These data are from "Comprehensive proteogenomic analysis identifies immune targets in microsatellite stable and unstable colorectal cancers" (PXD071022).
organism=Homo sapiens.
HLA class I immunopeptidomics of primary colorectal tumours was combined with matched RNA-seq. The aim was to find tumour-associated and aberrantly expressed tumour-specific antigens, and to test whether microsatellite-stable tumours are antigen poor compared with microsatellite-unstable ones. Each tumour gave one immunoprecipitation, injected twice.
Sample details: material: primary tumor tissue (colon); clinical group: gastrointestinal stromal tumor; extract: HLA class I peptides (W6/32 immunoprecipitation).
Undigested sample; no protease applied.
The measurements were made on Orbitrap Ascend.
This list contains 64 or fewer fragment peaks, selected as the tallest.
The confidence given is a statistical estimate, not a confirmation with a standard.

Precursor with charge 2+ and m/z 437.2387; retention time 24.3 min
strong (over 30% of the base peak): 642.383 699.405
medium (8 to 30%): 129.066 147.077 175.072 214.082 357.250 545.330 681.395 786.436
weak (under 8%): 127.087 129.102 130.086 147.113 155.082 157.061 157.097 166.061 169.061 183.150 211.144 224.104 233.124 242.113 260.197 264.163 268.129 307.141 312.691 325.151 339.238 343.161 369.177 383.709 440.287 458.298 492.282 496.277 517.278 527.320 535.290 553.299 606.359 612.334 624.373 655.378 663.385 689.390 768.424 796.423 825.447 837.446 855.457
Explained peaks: y1 = 147.11; y2 = 260.20; y3 = 357.25; y4 = 458.30; y5 = 545.33; y6 = 642.38; y7 = 699.41; y8 = 786.44; b2 = 175.07; y1-H2O = 129.10; y1-NH3 = 130.09; y3-H2O = 339.24; y4-H2O = 440.29; y5-H2O = 527.32; y5-H2O²⁺ = 264.16; y6-H2O = 624.37; y6-H2O²⁺ = 312.69; y7-H2O = 681.40; y8-H2O = 768.42; b2-H2O = 157.06; b3-H2O = 214.08; a2 = 147.08; internal GP-CO = 127.09; internal GP = 155.08; internal PL-CO = 183.15; internal PL = 211.14; internal SGP-H2O = 224.10; internal SGP = 242.11; internal GPST = 343.16; internal PSTPL = 496.28
Top candidate: SSGPSTPLK (99%)
Elemental formula: C37H64N10O14
Cleavages seen: 8 of 8
Taxon: Homo sapiens
Precursor neutral mass: 872.463 Da